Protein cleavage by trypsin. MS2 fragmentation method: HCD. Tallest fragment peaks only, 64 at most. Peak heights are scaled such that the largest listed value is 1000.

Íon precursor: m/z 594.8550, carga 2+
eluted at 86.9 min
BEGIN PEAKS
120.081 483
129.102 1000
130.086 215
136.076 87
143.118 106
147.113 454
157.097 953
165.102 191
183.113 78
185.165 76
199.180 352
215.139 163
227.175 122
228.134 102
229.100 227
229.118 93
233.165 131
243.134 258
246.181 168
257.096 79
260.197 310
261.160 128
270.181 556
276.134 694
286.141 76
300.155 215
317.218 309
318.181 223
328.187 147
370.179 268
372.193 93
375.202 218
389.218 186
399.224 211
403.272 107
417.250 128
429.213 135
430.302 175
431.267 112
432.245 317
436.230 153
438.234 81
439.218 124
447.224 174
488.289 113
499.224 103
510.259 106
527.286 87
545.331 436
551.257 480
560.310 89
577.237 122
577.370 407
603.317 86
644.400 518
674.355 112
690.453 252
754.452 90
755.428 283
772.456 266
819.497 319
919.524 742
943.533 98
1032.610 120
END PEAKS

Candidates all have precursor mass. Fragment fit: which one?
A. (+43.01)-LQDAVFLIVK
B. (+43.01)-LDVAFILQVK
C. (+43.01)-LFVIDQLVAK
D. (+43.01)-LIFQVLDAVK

Option D. Ion matches (b and y): 5 for A, 5 for B, 5 for C and 13 for D.

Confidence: 99%
Explained peaks: 120.08 immonium F; 129.10 a1; 130.09 y1-17; 147.11 y1; 157.10 b1; 228.13 internal QV; 229.12 internal LD; 233.17 internal IF-28; 246.18 y2; 261.16 internal IF; 270.18 b2; 276.13 internal FQ; 286.14 internal DAV; 300.16 internal LDA; 317.22 y3; 328.19 internal VLD; 375.20 internal FQV; 389.22 internal IFQ; 399.22 internal VLDA; 417.25 b3; 432.25 y4; 488.29 internal IFQV; 545.33 y5; 644.40 y6; 754.45 y7-18; 755.43 y7-17; 772.46 y7; 919.52 y8; 943.53 b8; 1032.61 y9